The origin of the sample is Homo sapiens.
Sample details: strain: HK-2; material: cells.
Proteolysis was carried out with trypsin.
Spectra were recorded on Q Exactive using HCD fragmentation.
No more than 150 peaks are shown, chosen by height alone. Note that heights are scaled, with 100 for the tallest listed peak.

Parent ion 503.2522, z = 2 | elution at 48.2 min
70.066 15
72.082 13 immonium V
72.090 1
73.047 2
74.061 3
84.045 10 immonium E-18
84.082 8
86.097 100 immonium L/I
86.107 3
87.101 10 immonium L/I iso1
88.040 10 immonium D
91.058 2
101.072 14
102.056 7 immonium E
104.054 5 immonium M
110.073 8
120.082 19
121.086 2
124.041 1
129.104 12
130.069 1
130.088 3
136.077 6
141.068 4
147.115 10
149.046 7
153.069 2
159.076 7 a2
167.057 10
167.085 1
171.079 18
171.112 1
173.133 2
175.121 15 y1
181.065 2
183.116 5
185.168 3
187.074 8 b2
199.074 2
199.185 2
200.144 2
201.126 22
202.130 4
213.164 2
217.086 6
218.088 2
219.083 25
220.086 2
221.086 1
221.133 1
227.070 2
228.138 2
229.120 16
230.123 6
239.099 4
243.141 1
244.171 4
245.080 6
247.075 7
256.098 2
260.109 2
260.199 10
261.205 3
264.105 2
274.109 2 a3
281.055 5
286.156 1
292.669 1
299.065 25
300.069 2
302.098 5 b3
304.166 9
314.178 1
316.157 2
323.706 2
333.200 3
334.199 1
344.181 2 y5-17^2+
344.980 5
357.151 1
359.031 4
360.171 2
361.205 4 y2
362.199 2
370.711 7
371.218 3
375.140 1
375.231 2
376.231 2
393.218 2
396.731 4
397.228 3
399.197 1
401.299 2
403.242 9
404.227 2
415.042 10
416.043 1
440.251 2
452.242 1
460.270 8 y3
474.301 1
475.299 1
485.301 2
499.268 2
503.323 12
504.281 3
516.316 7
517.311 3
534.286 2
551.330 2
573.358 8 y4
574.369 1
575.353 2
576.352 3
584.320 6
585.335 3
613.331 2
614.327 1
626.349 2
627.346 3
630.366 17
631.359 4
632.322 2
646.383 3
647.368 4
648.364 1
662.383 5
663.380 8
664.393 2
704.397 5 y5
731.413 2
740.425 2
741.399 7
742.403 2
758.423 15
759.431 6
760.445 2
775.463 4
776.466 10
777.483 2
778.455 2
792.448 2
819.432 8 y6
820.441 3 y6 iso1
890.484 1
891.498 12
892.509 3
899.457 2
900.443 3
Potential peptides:
#1 GEDMLVWR, strong
Modifications: none
Molecular formula: C44H68N12O13S
Calculated monoisotopic mass: 1004.4750 Da
Error: +14.8 ppm
Matched intensity: 28%
Backbone bonds with an ion: 6 of 7
Source protein: LEM domain-containing protein 2 (LEMD2, Q8NC56)
Protein positions: 484-491
Species: Homo sapiens
Observed mass: 1004.490 Da
Cleavage: one end was not made by the enzyme
Residues whose order the peaks leave open: G1-E2